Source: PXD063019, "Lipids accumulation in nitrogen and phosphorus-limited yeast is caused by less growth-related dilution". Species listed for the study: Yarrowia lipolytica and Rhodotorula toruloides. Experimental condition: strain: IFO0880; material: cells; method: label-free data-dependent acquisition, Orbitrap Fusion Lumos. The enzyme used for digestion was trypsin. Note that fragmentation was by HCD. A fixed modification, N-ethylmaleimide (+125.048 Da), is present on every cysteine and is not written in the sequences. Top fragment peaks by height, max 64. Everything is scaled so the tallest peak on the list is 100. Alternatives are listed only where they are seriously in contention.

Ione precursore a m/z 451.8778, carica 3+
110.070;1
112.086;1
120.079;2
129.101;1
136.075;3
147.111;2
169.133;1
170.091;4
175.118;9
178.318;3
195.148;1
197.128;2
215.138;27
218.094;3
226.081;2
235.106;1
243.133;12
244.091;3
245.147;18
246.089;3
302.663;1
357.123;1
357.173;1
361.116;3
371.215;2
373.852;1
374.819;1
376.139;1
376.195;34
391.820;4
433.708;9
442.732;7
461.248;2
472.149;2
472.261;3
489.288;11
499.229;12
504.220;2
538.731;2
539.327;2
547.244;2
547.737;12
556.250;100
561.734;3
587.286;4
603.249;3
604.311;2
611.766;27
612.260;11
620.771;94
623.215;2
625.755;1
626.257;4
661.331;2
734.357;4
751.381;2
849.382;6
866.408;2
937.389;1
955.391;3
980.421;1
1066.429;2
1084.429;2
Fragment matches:
mz,ion
175.118,y1
489.288,y4
245.147,y4++
604.311,y5
302.663,y5++
751.381,y6
376.195,y6++
866.408,y7
433.708,y7++
499.229,y8++
556.250,y9++
620.771,y10++
243.133,b2
357.173,b3
371.215,y3-NH3
472.261,y4-NH3
587.286,y5-NH3
734.357,y6-NH3
849.382,y7-NH3
980.421,y8-NH3
547.244,y9-H2O++
547.737,y9-NH3++
611.766,y10-H2O++
612.260,y10-NH3++
215.138,a2
218.094,internal NM-CO
226.081,internal EN-H2O
244.091,internal EN
246.089,internal NM
361.116,internal NMD
112.086,immonium R-NH3
120.079,immonium F
Rank 1: IENMDFDTGRR - very strong
Modified residues: none
Chemical formula: C55H88N18O20S
Theoretical neutral mass: 1352.6143 Da
Explained intensity: 87%
Residues the ladder does not order: T8-R10